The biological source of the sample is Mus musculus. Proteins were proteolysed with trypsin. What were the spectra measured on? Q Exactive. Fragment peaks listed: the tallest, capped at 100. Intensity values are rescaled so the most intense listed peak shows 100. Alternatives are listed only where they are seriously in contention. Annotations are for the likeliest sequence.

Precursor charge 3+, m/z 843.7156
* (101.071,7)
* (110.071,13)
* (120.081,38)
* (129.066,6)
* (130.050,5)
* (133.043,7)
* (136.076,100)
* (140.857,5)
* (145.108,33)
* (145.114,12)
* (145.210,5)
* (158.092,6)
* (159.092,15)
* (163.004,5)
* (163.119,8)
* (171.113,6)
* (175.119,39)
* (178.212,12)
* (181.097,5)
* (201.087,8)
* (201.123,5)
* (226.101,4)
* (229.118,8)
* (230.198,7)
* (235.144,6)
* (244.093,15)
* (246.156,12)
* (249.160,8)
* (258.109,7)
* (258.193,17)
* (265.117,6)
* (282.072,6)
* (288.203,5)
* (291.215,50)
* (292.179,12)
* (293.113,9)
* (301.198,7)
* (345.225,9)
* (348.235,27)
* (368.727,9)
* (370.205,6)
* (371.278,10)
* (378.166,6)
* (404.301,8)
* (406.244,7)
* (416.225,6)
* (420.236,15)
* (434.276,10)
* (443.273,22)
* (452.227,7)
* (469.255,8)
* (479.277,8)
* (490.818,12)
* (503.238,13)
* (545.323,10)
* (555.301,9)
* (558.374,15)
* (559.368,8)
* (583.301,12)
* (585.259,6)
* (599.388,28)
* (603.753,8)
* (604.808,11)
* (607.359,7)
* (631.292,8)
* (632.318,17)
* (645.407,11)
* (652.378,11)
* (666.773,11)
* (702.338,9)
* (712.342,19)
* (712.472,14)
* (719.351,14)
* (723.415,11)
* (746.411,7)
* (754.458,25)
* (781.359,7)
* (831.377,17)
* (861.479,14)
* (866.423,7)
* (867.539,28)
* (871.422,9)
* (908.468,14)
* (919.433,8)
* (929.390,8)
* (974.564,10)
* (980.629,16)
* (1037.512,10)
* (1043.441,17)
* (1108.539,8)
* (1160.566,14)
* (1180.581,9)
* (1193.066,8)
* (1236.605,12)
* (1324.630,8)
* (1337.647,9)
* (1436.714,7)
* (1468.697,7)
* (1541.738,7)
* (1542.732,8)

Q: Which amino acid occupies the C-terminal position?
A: Arginine, i.e. R.

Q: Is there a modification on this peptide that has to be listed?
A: Yes, the following: an iTRAQ 4-plex tag on the N-terminus and carbamidomethylation on C5.

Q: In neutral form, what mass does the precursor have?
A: Subtract 1.00728 from the m/z and multiply the result by 3: 2528.125 Da.

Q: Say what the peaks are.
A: 101.071 -> imm. Q, 120.081 -> imm. F, 133.043 -> imm. C(cam), 136.076 -> imm. Y, 145.108 -> whole tag, 158.092 -> y1-17, 175.119 -> y1, 292.179 -> b1, 420.236 -> b2, 452.227 -> y3-17, 469.255 -> y3, 555.301 -> a3, 583.301 -> b3, 632.318 -> y4, 712.342 -> b4, 908.468 -> y6, 929.390 -> b6, 1037.512 -> y7, 1043.441 -> b7, 1108.539 -> y8, 1236.605 -> y10, 1468.697 -> y12-18

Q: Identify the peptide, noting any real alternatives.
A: (itraq4)-FQYEC(cam)GNYSGAAEYLYFFR
Match probability: 0.99

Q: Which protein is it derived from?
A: Eukaryotic translation initiation factor 3 subunit E (Eif3e, P60229), residues 137 to 155.